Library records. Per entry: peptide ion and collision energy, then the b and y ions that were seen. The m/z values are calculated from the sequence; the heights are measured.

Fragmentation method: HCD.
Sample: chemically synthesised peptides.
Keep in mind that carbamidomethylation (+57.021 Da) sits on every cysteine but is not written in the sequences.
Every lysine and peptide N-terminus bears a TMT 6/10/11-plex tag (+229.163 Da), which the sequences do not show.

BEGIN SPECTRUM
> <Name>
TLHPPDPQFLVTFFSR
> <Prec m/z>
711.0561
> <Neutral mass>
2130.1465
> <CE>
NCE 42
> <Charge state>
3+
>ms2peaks
• 175.119 [23.0] <y1>
• 262.151 [4.0] <y2>
• 291.184 [19.0] <b3²⁺>
• 331.218 [61.0] <b1>
• 339.710 [5.0] <b4²⁺>
• 409.219 [5.0] <y3>
• 444.302 [100.0] <b2>
• 445.750 [25.0] <b6²⁺>
• 494.277 [2.0] <b7²⁺>
• 556.288 [6.0] <y4>
• 558.306 [9.0] <b8²⁺>
• 581.361 [70.0] <b3>
• 621.338 [1.0] <y10²⁺>
• 631.840 [3.0] <b9²⁺>
• 657.336 [13.0] <y5>
• 678.414 [1.0] <b4>
• 688.382 [1.0] <b10²⁺>
• 756.404 [12.0] <y6>
• 775.904 [2.0] <y13²⁺>
• 869.488 [11.0] <y7>
• 890.493 [4.0] <b6>
• 1016.556 [12.0] <y8>
• 1144.615 [3.0] <y9>
• 1241.668 [16.0] <y10>
END SPECTRUM

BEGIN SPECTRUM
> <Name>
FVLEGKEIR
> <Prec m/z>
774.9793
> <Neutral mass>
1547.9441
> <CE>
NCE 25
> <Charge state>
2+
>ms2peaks
• 175.119 [49.0] <y1>
• 288.203 [100.0] <y2>
• 377.239 [38.0] <b1>
• 416.266 [14.0] <y5²⁺>
• 476.307 [30.0] <b2>
• 589.391 [15.0] <b3>
• 687.924 [11.0] <b8²⁺>
• 718.434 [66.0] <b4>
• 831.525 [67.0] <y5>
• 960.568 [23.0] <y6>
• 1073.652 [29.0] <y7>
• 1172.720 [31.0] <y8>
• 1261.756 [90.0] <b7>
• 1374.840 [35.0] <b8>
END SPECTRUM

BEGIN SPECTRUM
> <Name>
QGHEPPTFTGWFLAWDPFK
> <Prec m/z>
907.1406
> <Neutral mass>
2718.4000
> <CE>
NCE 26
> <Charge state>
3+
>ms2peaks
• 120.081 [2.0] <imm. F>
• 310.702 [6.0] <y3²⁺>
• 358.229 [1.0] <b1>
• 376.276 [15.0] <y1>
• 389.706 [3.0] <b5²⁺>
• 415.250 [1.0] <b2>
• 488.756 [3.0] <b7²⁺>
• 523.344 [5.0] <y2>
• 552.309 [7.0] <b3>
• 562.290 [4.0] <b8²⁺>
• 612.814 [5.0] <b9²⁺>
• 620.397 [100.0] <y3>
• 641.325 [25.0] <b10²⁺>
• 681.352 [34.0] <b4>
• 719.890 [1.0] <y9²⁺>
• 734.365 [32.0] <b11²⁺>
• 735.424 [27.0] <y4>
• 778.405 [2.0] <b5>
• 807.899 [48.0] <b12²⁺>
• 864.441 [26.0] <b13²⁺>
• 899.959 [18.0] <b14²⁺>
• 921.503 [27.0] <y5>
• 971.509 [2.0] <y14²⁺>
• 976.505 [2.0] <b7>
• 992.540 [22.0] <y6>
• 1020.035 [3.0] <y15²⁺>
• 1050.512 [9.0] <b16²⁺>
• 1105.624 [13.0] <y7>
• 1123.573 [4.0] <b8>
• 1224.621 [2.0] <b9>
• 1252.693 [7.0] <y8>
• 1281.642 [6.0] <b10>
• 1467.722 [4.0] <b11>
• 1614.790 [2.0] <b12>
END SPECTRUM